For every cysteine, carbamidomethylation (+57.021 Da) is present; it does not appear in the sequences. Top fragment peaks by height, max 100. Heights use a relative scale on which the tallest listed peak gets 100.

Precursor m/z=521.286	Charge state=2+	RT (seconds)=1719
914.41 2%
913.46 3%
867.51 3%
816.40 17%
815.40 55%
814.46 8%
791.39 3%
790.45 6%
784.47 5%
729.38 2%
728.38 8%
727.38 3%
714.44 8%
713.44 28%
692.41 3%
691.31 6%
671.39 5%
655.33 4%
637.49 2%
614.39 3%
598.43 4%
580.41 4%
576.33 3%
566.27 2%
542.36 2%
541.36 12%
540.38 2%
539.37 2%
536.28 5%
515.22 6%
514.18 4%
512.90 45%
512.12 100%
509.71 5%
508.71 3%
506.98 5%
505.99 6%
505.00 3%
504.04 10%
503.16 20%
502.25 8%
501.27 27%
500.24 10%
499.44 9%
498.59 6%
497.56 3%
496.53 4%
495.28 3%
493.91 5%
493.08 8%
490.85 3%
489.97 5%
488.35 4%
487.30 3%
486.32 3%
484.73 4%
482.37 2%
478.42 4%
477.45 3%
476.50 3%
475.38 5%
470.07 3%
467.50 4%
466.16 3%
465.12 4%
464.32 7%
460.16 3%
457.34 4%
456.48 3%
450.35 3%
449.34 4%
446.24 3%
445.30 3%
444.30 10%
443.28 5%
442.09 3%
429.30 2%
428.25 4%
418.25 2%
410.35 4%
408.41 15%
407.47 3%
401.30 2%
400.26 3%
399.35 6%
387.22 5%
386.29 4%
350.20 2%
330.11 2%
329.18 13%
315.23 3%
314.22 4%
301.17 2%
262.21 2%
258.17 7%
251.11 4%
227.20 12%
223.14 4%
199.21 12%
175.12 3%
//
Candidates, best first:
1) LLSGGLGGPN(deam)R	98%
Molecular formula: C44H76N14O15; Cleavages seen: 8 of 10; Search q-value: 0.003; Neutral mass: 1040.557 Da; Order taken from the database: P9-N10
Fragment matches: 512.12 -> precursor-H2O 2+, 815.40 -> y9, 501.27 -> y5, 816.40 -> y9 M+1, 408.41 -> y9 2+, 541.36 -> b6, 227.20 -> b2, 199.21 -> a2, 444.30 -> y4, 728.38 -> y8, 502.25 -> y5 M+1, 387.22 -> y3, 671.39 -> y7, 410.35 -> b5-H2O, 598.43 -> b7, 314.22 -> b3, 428.25 -> b5, 655.33 -> b8, 580.41 -> b7-H2O, 867.51 -> b10, 614.39 -> y6, 445.30 -> y4 M+1, 175.12 -> y1, 729.38 -> y8 M+1, 542.36 -> b6 M+1

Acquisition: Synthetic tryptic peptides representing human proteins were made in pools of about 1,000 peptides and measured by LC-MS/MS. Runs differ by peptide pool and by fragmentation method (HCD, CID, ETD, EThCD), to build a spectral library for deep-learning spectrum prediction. Recorded for this sample: run type: standard; material: synthetic tryptic peptide pool. Setup: Orbitrap Fusion ETD, CID. Low-resolution MS/MS; allow 0.5 m/z on fragment masses. Origin: chemical peptide synthesis.